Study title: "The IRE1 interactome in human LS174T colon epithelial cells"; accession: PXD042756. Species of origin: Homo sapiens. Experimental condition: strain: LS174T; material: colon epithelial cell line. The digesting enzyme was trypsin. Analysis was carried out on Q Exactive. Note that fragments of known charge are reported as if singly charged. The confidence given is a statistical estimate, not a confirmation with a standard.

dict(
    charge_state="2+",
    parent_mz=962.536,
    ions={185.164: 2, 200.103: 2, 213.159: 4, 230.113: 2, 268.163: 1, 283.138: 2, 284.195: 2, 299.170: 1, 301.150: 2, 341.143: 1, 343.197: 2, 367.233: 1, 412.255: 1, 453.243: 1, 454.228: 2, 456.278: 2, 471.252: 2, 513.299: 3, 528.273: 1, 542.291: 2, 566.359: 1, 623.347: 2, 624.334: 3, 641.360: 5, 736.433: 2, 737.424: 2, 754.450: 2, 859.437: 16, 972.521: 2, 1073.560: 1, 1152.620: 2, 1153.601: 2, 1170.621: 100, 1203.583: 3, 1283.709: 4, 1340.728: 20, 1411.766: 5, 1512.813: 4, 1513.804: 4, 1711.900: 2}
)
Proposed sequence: IVAQTAGIPTLPWSGSGLR, 0.99
Mods: none
Calculated monoisotopic mass: 1923.0578 Da
Cleavages seen: 10 of 18
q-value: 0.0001
Measured neutral mass: 1923.057 Da
Ion assignments:
1170.62: y11
1340.73: y13
859.44: y8
1411.77: y14
641.36: b7
1513.80: y15 13C
1512.81: y15
1283.71: y12
213.16: b2
513.30: b5
624.33: b7-NH3
185.16: a2
754.45: b8
284.20: b3
737.42: b8-NH3
623.35: b7-H2O
283.14: int. AQT-H2O
301.15: int. AQT
343.20: int. TAGI
1153.60: y11-NH3
1152.62: y11-H2O
1711.90: y17
230.11: int. QT
736.43: b8-H2O
200.10: int. AQ
972.52: y9
299.17: int. VAQ
412.26: b4
268.16: int. GIP
1073.56: y10